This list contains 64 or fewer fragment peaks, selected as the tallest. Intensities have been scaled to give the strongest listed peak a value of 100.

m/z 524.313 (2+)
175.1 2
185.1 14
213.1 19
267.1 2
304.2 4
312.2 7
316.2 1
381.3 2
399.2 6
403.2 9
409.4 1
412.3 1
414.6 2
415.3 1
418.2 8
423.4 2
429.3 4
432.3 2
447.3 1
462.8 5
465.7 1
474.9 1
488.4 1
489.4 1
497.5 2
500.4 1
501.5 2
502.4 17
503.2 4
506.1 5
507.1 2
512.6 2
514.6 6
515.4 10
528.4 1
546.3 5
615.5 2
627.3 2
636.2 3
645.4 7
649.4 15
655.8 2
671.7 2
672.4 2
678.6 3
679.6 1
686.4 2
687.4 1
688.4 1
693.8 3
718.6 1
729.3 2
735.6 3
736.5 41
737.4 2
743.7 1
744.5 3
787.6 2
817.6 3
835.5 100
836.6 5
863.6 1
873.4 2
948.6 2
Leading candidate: VIVSFVVER (near certain)
Modifications: none
Intensity explained: 76%
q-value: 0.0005
Observed mass: 1046.611 Da
Residues whose order the peaks leave open: V1-I2, E8-R9
Peak identities:
- 304.2: y2
- 403.2: y3
- 502.4: y4
- 649.4: y5
- 736.5: y6
- 835.5: y7
- 418.2: y7 2+
- 213.1: b2
- 312.2: b3
- 399.2: b4
- 546.3: b5
- 645.4: b6
- 744.5: b7
- 817.6: y7-H2O
- 185.1: a2
- 515.4: prec-H2O 2+
- 503.2: y4 M+1
- 737.4: y6 M+1
- 836.6: y7 M+1

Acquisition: The proteins were cleaved with trypsin. Tandem mass spectra were obtained on LTQ Orbitrap Velos by means of CID fragmentation. Expect fragment mass errors of up to 0.5 m/z.